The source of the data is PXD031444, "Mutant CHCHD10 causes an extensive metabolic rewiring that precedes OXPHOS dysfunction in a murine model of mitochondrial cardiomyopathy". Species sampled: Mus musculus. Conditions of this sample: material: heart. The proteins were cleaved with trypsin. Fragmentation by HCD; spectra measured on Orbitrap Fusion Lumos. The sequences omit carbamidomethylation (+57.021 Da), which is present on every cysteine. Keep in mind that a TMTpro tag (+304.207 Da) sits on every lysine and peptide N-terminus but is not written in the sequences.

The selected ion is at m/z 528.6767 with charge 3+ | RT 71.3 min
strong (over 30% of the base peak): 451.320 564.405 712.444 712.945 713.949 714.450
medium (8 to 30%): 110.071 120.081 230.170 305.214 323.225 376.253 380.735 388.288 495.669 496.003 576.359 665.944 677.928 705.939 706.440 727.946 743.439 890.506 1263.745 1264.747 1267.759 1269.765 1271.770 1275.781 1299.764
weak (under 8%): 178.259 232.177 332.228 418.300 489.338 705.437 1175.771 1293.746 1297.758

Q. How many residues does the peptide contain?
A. The peptide has 8 residues.

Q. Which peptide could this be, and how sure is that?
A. ALRDFLLK
Probability: 99%
Not ruled out: none

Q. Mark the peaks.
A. 451.320 y1, 564.405 y2, 120.081 immonium F, 743.439 b4-17, 305.214 intact tag, 323.225 b3^2, 890.506 b5-17, 380.735 b4^2, 376.253 b1, 489.338 b2

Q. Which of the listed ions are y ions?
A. y1 and y2.

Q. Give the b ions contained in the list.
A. b1, b2, b3 and b4.

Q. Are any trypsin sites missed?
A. 1, on the C-terminal side of R3.

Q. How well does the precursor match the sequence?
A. +1.7 ppm, based on a calculated m/z of 528.6758.